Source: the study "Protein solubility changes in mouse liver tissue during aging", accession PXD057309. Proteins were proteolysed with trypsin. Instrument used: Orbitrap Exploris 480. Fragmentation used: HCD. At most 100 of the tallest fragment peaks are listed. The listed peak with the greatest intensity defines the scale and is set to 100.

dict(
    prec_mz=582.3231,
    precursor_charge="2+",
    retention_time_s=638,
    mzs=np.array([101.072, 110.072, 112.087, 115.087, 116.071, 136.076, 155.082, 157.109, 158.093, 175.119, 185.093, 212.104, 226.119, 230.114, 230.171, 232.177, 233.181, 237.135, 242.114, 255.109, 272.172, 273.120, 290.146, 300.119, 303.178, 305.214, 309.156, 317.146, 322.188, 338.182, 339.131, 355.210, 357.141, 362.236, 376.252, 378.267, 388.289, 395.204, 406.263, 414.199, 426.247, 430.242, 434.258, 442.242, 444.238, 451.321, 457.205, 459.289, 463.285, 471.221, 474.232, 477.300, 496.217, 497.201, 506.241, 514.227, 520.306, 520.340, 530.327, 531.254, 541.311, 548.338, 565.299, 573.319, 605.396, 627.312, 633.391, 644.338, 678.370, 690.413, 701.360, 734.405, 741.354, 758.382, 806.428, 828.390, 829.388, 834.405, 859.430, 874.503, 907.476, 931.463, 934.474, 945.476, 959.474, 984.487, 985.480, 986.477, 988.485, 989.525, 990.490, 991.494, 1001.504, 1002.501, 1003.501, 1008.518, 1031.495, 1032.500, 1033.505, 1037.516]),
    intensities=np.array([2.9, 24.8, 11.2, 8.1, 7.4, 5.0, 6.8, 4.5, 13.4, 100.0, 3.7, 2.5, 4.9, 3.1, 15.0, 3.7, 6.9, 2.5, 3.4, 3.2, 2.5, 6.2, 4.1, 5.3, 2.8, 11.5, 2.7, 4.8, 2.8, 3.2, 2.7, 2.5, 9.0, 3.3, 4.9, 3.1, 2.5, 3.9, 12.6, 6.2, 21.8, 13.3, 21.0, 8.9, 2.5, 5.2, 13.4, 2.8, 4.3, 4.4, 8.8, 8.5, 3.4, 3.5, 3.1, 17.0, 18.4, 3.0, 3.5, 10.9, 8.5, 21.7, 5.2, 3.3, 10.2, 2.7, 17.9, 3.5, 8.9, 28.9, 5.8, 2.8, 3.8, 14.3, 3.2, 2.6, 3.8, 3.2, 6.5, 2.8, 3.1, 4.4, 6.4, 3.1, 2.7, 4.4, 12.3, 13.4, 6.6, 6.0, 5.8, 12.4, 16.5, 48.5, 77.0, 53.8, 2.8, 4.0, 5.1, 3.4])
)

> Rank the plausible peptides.
* (+304.21)-TGGLGPSDR | 99%

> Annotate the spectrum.
175.119 -> y1 +R; 290.146 -> y2 +D; 474.232 -> y4 +PS; 531.254 -> y5 +G; 644.338 -> y6 +L; 701.360 -> y7 +G; 758.382 -> y8 +G; 406.263 -> b1 +(+304.21)-T; 463.285 -> b2 +G; 520.306 -> b3 +G; 633.391 -> b4 +L; 690.413 -> b5 +G; 874.503 -> b7 +PS; 989.525 -> b8 +D; 157.109 -> y1-H2O; 158.093 -> y1-NH3; 273.120 -> y2-NH3; 457.205 -> y4-NH3; 514.227 -> y5-NH3; 627.312 -> y6-NH3; 741.354 -> y8-NH3; 378.267 -> a1; 605.396 -> a4; 573.319 -> precursor-H2O(2+); 242.114 -> internal GPS; 300.119 -> internal PSD; 357.141 -> internal GPSD; 112.087 -> imm. R-NH3; 305.214 -> whole tag

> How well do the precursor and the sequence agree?
The calculated m/z is 582.3206, so the error is +4.3 ppm.

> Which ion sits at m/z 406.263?
m/z 406.263 is identified as b1, representing the first residue (T), charge 1+.